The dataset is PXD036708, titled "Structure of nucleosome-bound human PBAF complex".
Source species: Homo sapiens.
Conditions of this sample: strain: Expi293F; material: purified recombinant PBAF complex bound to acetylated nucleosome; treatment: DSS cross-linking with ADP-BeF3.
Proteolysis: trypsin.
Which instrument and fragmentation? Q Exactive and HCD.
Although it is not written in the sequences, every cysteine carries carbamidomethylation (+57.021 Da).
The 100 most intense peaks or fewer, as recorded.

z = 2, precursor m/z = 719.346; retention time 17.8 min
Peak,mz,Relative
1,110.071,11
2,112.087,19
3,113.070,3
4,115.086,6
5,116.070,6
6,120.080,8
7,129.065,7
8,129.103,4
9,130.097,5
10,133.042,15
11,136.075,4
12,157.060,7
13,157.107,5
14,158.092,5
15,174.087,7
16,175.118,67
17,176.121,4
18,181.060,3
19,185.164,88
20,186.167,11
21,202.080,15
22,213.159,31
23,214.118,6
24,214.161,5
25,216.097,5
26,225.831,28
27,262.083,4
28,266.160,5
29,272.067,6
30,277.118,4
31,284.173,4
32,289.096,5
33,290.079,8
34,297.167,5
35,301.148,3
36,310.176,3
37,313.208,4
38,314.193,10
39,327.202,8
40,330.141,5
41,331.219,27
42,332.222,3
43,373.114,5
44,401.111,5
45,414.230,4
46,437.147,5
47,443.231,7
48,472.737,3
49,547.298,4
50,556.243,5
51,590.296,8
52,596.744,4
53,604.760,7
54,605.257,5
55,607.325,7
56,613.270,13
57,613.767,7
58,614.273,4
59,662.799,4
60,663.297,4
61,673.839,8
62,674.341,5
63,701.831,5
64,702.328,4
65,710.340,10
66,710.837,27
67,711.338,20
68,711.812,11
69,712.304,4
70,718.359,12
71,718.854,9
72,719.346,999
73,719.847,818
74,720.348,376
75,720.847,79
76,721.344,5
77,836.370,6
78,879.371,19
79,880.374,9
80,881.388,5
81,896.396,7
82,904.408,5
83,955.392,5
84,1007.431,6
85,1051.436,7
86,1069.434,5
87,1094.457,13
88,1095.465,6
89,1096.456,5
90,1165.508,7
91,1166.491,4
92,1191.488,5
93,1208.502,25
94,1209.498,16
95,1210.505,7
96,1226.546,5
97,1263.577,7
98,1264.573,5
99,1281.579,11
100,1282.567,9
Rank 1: LVNSQCEFERR [0.99]
Modified residues: only the fixed ones
Molecular formula: C59H96N20O20S
Theoretical neutral mass: 1436.6830 Da
Backbone bonds with an ion: 8 of 10
Neutral mass: 1436.677 Da
Peak labels: immonium R-NH3 112.087; immonium F 120.080; immonium C(cam) 133.042; y1-H2O 157.107; y1-NH3 158.092; internal NS-CO 174.087; y1 175.118; y1 M+1 176.121; a2 185.164; a2 M+1 186.167; internal NS 202.080; b2 213.159; internal VN 214.118; b2 M+1 214.161; internal SQ 216.097; internal CE-CO 262.083; internal CE-H2O 272.067; internal EF 277.118; internal QC 289.096; internal CE 290.079; internal VNS 301.148; b3-NH3 310.176; y2-H2O 313.208; y2-NH3 314.193; b3 327.202; internal NSQ 330.141; y2 331.219; y2 M+1 332.222; b4 414.230; internal CEF 437.147; y3-NH3 443.231; y8^2+ 556.243; y4-NH3 590.296; y9-NH3^2+ 604.760; y9-NH3^2+ M+1 605.257; y4 607.325; y9^2+ 613.270; y9^2+ M+1 613.767; y9^2+ M+2 614.273; y10^2+ 662.799; y10^2+ M+1 663.297; p-H2O^2+ 710.340; p-NH3^2+ 710.837; p-NH3^2+ M+1 711.338; p^2+ 719.346; p^2+ M+1 719.847; p^2+ M+2 720.348; p^2+ M+3 720.847; y6-NH3 879.371; y6-NH3 M+1 880.374; y6 896.396; y7-NH3 1007.431; y8-NH3 1094.457; y8-NH3 M+1 1095.465; y9-NH3 1208.502; y9-NH3 M+1 1209.498; y9-NH3 M+2 1210.505; b10 1263.577; b10 M+1 1264.573